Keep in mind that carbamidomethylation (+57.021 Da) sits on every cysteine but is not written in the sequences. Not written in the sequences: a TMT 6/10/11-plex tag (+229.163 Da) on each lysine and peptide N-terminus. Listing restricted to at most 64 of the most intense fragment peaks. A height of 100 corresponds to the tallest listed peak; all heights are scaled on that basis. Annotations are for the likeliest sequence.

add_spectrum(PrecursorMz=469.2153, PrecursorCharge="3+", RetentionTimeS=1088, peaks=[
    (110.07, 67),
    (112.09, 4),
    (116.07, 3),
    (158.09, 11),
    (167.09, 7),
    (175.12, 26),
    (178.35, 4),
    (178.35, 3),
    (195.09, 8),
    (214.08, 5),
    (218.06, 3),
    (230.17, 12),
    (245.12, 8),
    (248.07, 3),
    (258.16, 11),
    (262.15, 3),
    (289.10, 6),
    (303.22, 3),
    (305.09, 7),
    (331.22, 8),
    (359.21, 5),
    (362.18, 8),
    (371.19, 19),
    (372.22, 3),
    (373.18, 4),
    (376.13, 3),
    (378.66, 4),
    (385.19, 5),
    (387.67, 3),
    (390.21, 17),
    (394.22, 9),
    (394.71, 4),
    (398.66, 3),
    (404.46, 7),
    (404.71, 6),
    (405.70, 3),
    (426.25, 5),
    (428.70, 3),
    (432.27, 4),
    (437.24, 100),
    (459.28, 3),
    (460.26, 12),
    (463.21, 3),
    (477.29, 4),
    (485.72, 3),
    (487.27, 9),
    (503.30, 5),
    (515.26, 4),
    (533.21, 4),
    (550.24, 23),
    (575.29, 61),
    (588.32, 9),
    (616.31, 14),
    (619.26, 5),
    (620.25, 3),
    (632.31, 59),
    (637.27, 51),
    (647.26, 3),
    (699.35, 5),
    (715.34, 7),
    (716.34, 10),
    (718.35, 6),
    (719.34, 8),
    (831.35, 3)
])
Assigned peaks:
imm H: 110.07
b(3): 575.29
b(4): 632.31
y(6): 637.27
y(1): 175.12
y(5): 550.24
y(4): 390.21
intact tag: 230.17
b(2): 460.26
y(1)-NH3: 158.09
b(1): 331.22
internal-GH: 195.09
y(2)-NH3: 245.12
internal-SCG: 305.09
internal-GH-CO: 167.09
internal-CGA: 289.10
y(6)-H2O: 619.26
b(5)^2: 385.19
y(5)-NH3: 533.21
y(4)-NH3: 373.18
a(2): 432.27
imm R-NH3: 112.09
y(7)-H2O^2: 378.66
parent-H2O^3: 463.21
internal-SCGA: 376.13
internal-CG: 218.06
y(2): 262.15
y(7)^2: 387.67
y(8): 831.35
y(6)-NH3: 620.25
internal-SC: 248.07
a(1): 303.22
b(6)^2: 428.70
Matches:
* TEDGHSCGASR | very high, 99%
Explained intensity: 61% | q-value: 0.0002 | Protein's organism: Homo sapiens | Order not shown by the fragments: G8-A9

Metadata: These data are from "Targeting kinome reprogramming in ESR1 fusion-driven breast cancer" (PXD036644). The study's record names Homo sapiens and Mus musculus. The sample: material: patient-derived xenograft tumor; clinical group: ER-positive breast cancer; fraction: 04. Digestion of the proteins employed trypsin. The fragmentation method was HCD, and the measurements were made on LTQ Orbitrap.